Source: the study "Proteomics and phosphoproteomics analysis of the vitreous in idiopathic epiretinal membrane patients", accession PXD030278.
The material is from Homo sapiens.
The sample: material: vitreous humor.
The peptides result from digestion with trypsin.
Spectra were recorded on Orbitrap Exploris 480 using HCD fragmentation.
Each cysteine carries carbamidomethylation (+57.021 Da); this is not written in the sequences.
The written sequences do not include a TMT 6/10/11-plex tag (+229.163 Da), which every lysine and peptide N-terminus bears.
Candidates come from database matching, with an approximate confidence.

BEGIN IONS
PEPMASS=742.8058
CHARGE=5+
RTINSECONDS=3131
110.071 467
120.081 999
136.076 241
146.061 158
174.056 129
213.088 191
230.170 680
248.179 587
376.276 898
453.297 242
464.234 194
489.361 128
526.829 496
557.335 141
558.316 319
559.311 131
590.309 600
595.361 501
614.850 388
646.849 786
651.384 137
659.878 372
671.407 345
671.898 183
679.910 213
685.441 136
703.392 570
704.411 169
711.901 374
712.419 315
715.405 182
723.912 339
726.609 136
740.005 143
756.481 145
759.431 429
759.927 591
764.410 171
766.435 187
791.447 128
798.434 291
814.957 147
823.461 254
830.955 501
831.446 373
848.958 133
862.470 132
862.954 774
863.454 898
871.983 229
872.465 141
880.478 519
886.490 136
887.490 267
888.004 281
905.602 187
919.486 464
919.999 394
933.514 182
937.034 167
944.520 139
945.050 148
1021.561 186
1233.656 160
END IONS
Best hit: SM(+15.99)GGKEDLIW(+3.99)ELLNQAQEHFGKDK (high)
Modifications: oxidation on M2 and oxidation to kynurenine on W10
Chemical formula: C153[13C]16H269N37[15N]4O49S
Calculated monoisotopic mass: 3708.9957 Da
Error: -0.8 ppm
Bonds covered: 16 of 23
Protein's organism: Homo sapiens
Peak labels:
376.276 → y1
453.297 → y4++
526.829 → y5++
595.361 → y6++
659.878 → y7++
723.912 → y8++
759.431 → y9++
823.461 → y10++
880.478 → y11++
937.034 → y12++
464.234 → b2
590.309 → b7++
646.849 → b8++
703.392 → b9++
798.434 → b10++
862.954 → b11++
919.486 → b12++
715.405 → y8-NH3++
814.957 → y10-NH3++
110.071 → imm H
120.081 → imm F
230.170 → tag ion
759.927 → y9++ isotope
863.454 → b11++ isotope